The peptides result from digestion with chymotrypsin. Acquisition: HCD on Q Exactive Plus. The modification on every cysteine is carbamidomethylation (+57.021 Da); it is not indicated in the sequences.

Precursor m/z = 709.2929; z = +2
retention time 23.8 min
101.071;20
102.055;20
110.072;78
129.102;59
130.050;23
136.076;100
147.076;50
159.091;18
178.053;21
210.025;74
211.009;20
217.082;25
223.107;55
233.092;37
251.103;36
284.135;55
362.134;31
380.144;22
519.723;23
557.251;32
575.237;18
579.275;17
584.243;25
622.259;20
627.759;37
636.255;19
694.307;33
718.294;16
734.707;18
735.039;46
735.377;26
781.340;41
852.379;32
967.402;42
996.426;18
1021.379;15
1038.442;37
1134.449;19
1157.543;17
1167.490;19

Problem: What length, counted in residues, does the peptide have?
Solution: It has 12 residues.

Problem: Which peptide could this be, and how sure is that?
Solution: YSEADASHCIHQ, very high

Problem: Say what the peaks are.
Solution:
y1: 147.076
y2: 284.135
y4: 557.251
y5: 694.307
y6: 781.340
y7: 852.379
y8: 967.402
y9: 1038.442
y9^2+: 519.723
y10: 1167.490
y10^2+: 584.243
y11^2+: 627.759
b2: 251.103
b3: 380.144
b9: 1021.379
b10: 1134.449
b11^2+: 636.255
y1-NH3: 130.050
y10-H2O^2+: 575.237
b2-H2O: 233.092
b3-H2O: 362.134
a2: 223.107
int. SE: 217.082
immonium Q: 101.071
immonium E: 102.055
immonium H: 110.072
immonium Y: 136.076